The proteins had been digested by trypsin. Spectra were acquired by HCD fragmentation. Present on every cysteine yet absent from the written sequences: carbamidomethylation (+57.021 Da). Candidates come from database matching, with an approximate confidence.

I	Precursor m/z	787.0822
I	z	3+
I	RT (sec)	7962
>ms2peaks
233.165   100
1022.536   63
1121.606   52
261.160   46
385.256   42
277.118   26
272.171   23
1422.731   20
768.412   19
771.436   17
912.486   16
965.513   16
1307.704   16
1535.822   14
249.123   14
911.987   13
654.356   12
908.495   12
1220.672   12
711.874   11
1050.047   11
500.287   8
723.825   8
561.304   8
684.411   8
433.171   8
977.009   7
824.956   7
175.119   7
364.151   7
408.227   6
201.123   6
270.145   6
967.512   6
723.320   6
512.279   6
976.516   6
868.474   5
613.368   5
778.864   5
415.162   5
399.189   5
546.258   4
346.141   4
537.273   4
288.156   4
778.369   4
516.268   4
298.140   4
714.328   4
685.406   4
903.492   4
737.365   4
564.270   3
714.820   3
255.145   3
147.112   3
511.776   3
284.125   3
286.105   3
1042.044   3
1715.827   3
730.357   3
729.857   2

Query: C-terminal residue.
That is arginine (R).

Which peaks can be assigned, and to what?
175.12,y1 +R
272.17,y2 +P
385.26,y3 +I
500.29,y4 +D
613.37,y5 +I
684.41,y6 +A
771.44,y7 +S
908.50,y8 +H
965.51,y9 +G
1022.54,y10 +G
511.78,y10^2
1121.61,y11 +V
561.30,y11^2
1220.67,y12 +V
1307.70,y13 +S
654.36,y13^2
1422.73,y14 +D
711.87,y14^2
1535.82,y15 +L
768.41,y15^2
824.96,y16^2 +I
868.47,y17^2 +S
911.99,y18^2 +S
976.52,y19^2 +E
1050.05,y20^2 +F
261.16,b2 +FI
408.23,b3 +F
537.27,b4 +E
255.15,y2-NH3
967.51,y19-H2O^2
233.17,a2
201.12,int SI
249.12,int FE-CO
270.15,int SSI-H2O
277.12,int FE
288.16,int SSI
346.14,int FES-H2O
364.15,int FES
912.49,y18^2 iso1

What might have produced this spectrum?
FIFESSILDSVVGGHSAIDIPR
Confidence in the match: near certain

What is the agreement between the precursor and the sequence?
Theoretical m/z = 787.0813, thus error = +1.2 ppm.

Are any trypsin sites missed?
Count: 0.

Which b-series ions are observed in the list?
b2, b3 and b4.

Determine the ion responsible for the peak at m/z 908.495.
The signal at m/z 908.495 corresponds to y8, namely the last 8 residues (HSAIDIPR), charge 1+.